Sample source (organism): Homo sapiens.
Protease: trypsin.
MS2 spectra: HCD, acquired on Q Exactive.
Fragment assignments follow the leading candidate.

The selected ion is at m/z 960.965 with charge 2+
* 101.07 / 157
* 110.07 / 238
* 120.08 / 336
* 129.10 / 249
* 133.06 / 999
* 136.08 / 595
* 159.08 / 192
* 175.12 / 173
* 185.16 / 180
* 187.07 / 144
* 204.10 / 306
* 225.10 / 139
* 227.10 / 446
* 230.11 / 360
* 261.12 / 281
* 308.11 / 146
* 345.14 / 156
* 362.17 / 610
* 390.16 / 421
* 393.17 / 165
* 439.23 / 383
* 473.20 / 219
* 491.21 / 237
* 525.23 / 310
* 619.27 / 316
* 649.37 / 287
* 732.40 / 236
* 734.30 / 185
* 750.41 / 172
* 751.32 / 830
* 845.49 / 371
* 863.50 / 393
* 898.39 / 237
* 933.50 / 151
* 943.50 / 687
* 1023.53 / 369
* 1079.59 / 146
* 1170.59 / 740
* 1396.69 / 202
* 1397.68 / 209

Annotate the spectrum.
133.06 [y1 +N], 204.10 [y2 +A], 261.12 [y3 +G], 362.17 [y4 +T], 525.23 [y5 +Y], 751.32 [y7 +PE], 898.39 [y8 +F], 439.23 [b4], 649.37 [b6 +PL], 750.41 [b7 +T], 863.50 [b8 +I], 1023.53 [b9 +C[Carbamidomethyl]], 1170.59 [b10 +F], 1396.69 [b12 +PE], 187.07 [y2-17], 345.14 [y4-17], 734.30 [y7-17], 732.40 [b7-18], 845.49 [b8-18], 159.08 [TG internal], 225.10 [HS internal], 227.10 [PE internal], 230.11 [TGA internal], 308.11 [C[Carbamidomethyl]F internal], 390.16 [PEY internal], 393.17 [YTGA internal], 491.21 [PEYT internal], 619.27 [PEYTGA internal], 110.07 [Imm-H], 120.08 [Imm-F], 136.08 [Imm-Y]

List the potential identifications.
ITHSPLTIC[Carbamidomethyl]FPEYTGAN [99%]